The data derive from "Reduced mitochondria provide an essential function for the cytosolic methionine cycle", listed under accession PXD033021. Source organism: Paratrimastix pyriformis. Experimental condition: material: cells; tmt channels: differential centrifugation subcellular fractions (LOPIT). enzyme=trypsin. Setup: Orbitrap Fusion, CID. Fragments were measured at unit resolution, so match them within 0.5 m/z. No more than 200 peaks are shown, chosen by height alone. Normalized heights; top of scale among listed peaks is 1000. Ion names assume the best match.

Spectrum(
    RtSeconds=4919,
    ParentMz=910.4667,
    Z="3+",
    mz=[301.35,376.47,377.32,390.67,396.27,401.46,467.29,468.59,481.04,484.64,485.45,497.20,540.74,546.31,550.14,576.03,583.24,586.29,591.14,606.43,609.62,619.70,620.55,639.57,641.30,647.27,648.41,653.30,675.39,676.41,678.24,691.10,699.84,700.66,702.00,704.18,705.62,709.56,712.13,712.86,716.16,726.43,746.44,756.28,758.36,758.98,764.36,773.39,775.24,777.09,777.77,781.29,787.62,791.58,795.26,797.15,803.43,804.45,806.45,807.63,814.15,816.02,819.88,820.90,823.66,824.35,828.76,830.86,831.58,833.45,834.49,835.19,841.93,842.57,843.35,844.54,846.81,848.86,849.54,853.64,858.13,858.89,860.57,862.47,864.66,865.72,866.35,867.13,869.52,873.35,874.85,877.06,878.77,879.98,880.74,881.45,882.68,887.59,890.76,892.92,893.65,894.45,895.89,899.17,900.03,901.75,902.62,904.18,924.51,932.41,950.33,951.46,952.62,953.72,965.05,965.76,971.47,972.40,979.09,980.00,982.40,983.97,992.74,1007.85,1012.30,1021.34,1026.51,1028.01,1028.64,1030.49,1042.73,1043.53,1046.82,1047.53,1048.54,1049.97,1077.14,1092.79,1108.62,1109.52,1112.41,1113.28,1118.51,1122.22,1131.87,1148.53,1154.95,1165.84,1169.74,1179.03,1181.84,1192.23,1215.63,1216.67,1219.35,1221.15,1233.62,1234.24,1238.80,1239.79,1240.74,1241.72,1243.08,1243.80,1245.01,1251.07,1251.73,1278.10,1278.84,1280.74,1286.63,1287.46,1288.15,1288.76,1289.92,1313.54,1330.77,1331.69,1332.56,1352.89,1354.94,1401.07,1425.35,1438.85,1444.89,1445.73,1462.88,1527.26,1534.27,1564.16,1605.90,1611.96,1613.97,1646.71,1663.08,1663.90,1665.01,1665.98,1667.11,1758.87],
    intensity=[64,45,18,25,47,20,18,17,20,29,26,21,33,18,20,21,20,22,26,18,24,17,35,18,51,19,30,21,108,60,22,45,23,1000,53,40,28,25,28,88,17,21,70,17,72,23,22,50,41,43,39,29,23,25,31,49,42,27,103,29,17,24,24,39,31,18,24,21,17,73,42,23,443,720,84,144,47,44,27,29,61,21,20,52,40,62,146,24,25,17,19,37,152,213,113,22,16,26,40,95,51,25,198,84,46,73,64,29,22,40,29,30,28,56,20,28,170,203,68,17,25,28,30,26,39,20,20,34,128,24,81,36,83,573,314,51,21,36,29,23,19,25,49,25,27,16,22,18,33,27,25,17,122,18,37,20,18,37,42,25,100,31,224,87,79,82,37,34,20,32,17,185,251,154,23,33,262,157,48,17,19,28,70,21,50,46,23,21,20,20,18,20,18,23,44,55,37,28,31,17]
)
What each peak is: y7 773.39 | y9 +PT 971.47 | y10 +A 1042.73 | y11^2 +K[TMT6plex] 700.66 | y13 +PD 1611.96 | y13^2 806.45 | y14^2 +A 841.93 | b1 +[TMT6plex]-A 301.35 | b5 675.39 | b6 +A 746.44 | b7 +G 803.43 | b8 +E 932.41 | b9 +D 1047.53 | b10 +A 1118.51 | b11 +P 1215.63 | b12 +D 1330.77 | b13^2 +K[TMT6plex] 844.54 | b14^2 +A 879.98 | b21^2 1243.08 | b7 M+1 804.45 | b9 M+1 1048.54 | b11 M+1 1216.67 | b12 M+1 1331.69
Interpretation: [TMT6plex]-AGGMEAGEDAPDK[TMT6plex]APTPTSLEAR [almost certain, 99%]
Calculated monoisotopic mass: 2728.3744 Da
Error: +1.4 ppm
Explained intensity: 35%
Backbone bonds with an ion: 13 of 22
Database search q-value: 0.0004
Source protein: TAR RNA loop binding protein (PAPYR_5422, A0ABQ8UJA2)